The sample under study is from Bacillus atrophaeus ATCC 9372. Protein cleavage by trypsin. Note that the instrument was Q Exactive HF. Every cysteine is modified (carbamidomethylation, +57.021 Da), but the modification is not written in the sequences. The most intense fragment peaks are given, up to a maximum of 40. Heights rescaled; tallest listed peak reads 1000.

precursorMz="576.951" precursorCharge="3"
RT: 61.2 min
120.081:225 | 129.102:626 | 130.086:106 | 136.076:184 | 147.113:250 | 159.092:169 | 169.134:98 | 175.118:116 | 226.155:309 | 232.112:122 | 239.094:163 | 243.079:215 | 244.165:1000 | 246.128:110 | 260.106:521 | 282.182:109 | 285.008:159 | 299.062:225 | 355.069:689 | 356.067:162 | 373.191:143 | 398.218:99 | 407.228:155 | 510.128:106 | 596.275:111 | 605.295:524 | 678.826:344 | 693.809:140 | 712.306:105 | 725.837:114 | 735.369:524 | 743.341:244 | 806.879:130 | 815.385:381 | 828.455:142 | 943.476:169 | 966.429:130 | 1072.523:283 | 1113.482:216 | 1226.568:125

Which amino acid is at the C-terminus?
K = lysine.

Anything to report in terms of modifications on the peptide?
No reportable modification.

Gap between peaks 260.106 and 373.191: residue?
The residue mass of leucine or isoleucine (L/I) is 113.084, which matches the gap of 113.085.

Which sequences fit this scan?
VCLFHEDLDRAEPK (confidence 99%)

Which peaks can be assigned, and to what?
| m/z | ion |
|---|---|
| 120.081 | F immonium |
| 129.102 | y1-H2O |
| 130.086 | y1-NH3 |
| 147.113 | y1 |
| 226.155 | y2-H2O |
| 232.112 | a2 |
| 244.165 | y2 |
| 260.106 | b2 |
| 373.191 | b3 |
| 398.218 | internal LFH |
| 605.295 | y10 2+ |
| 678.826 | b11 2+ |
| 735.369 | y12 2+ |
| 743.341 | b12 2+ |
| 806.879 | y13-NH3 2+ |
| 815.385 | y13 2+ |
| 828.455 | y7 |
| 943.476 | y8 |
| 1072.523 | y9 |

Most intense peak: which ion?
What appears at m/z 244.165 is y2, namely the last 2 residues (PK), charge 1+.

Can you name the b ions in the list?
b2, b3, b11 and b12.

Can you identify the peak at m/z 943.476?
The ion observed at m/z 943.476 is y8. It represents the last 8 residues (DLDRAEPK), charge 1+.